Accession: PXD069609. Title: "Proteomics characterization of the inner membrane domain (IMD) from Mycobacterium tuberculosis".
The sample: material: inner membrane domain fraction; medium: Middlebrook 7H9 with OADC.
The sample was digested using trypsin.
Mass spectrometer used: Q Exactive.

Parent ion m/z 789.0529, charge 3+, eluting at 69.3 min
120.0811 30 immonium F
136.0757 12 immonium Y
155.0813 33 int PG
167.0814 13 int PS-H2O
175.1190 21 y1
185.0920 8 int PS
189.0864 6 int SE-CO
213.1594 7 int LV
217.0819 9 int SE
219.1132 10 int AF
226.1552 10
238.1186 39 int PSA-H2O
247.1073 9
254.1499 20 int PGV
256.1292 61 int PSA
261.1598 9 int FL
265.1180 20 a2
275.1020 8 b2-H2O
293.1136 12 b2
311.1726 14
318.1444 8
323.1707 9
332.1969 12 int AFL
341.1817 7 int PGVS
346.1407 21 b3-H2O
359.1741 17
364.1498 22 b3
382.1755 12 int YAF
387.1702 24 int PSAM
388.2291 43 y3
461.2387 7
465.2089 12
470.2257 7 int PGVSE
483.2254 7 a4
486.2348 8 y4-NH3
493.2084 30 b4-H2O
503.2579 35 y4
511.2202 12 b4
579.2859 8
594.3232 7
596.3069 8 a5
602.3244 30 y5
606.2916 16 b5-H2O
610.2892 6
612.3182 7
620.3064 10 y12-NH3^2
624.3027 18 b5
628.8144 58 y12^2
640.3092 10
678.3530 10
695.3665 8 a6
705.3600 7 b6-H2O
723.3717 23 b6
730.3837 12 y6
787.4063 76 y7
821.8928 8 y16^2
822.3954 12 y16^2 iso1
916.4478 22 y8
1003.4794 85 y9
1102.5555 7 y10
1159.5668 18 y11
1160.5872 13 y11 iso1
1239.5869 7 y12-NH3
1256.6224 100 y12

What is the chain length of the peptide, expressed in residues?
A total of 22 residues.

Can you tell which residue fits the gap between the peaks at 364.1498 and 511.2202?
The spacing of 147.0704 matches phenylalanine (F), whose residue mass is 147.0684.

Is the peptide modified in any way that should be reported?
No modification to report.

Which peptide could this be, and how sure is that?
EYAFLVPSAMPGVSEGQVDNVR - 0.99

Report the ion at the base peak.
You are looking at y12 at m/z 1256.6224, which corresponds to the last 12 residues (PGVSEGQVDNVR), charge 1+.

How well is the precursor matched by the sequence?
Compared with the calculated m/z (789.0546), the error amounts to -2.2 ppm.